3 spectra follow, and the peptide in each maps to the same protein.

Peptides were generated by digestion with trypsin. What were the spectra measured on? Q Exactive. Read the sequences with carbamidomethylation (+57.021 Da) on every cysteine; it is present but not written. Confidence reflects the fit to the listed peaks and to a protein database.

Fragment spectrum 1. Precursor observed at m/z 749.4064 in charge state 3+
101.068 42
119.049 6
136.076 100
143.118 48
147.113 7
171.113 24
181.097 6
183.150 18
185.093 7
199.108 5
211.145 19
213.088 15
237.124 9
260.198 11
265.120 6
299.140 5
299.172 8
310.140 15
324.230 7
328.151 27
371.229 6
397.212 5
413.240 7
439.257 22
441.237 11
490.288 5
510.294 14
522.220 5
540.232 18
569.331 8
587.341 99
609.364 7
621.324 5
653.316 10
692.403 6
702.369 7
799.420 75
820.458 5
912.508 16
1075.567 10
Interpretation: GIQPLLDAVTYYLPDPTEIK
Reliability: near certain
Fragment ions: immonium Y = 136.076; a2 = 143.118; y1 = 147.113; b2 = 171.113; internal-PT-H2O = 181.097; internal-PL-CO = 183.150; internal-PD-CO = 185.093; internal-PT = 199.108; internal-PL = 211.145; internal-PD = 213.088; internal-TY-CO = 237.124; y2 = 260.198; internal-TY = 265.120; b3 = 299.172; internal-PDP = 310.140; internal-PLL = 324.230; internal-PTE = 328.151; y3-H2O = 371.229; internal-LLDA = 413.240; internal-PLLD = 439.257; internal-PTEI = 441.237; y4 = 490.288; internal-PLLDA = 510.294; internal-PDPTE = 540.232; y5-H2O = 569.331; y5 = 587.341; internal-PLLDAV = 609.364; internal-PDPTEI = 653.316; y6 = 702.369; y7 = 799.420; y8 = 912.508; y9 = 1075.567

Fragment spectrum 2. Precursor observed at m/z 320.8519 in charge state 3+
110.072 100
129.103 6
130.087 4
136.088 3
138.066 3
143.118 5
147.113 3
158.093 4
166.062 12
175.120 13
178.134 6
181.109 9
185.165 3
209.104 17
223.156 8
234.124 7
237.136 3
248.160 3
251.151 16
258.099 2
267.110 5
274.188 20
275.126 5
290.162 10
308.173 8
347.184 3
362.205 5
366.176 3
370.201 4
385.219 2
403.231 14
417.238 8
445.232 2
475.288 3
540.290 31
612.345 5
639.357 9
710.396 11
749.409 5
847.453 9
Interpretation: IHAVHEVR
Reliability: near certain
Fragment ions: immonium H = 110.072; y1-NH3 = 158.093; y1 = 175.120; internal-HA-CO = 181.109; internal-HA = 209.104; a2 = 223.156; internal-VH = 237.136; b2 = 251.151; internal-HE = 267.110; y2 = 274.188; internal-HAV = 308.173; y6-NH3²⁺ = 347.184; internal-VHE = 366.176; y3-H2O = 385.219; y3 = 403.231; internal-HAVH = 445.232; y4 = 540.290; y5 = 639.357; y6 = 710.396; y7 = 847.453
Likely co-fragmented peptide: VLHHLNTK (3+, m/z 321.19): y1 = 147.113; y2 = 248.160; y3 = 362.205; y4 = 475.288; y5 = 612.345; y6 = 749.409

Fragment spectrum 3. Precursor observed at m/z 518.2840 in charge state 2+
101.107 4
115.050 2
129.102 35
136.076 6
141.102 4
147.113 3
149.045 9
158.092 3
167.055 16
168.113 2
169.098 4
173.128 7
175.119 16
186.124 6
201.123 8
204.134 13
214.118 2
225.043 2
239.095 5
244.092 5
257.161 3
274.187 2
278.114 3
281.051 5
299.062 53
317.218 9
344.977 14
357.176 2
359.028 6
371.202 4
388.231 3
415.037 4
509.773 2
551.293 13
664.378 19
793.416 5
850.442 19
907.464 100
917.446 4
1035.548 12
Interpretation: KGGELYNVR
Reliability: near certain
Fragment ions: a1 = 101.107; internal-GG = 115.050; immonium Y = 136.076; y1-NH3 = 158.092; b2-H2O = 168.113; b2-NH3 = 169.098; y1 = 175.119; b2 = 186.124; internal-NV = 214.118; internal-GGE = 244.092; y2-NH3 = 257.161; y2 = 274.187; internal-YN = 278.114; internal-GGEL = 357.176; y3-NH3 = 371.202; y3 = 388.231; parent-NH3²⁺ = 509.773; y4 = 551.293; y5 = 664.378; y6 = 793.416; y7 = 850.442; y8 = 907.464

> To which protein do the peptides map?
Elongation factor G (fusA, A0A0B7GY56, Treponema phagedenis).

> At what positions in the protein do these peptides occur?
IHAVHEVR (35-42), GIQPLLDAVTYYLPDPTEIK (266-285), KGGELYNVR (335-343).

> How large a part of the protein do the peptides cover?
37 of its 695 residues (5%).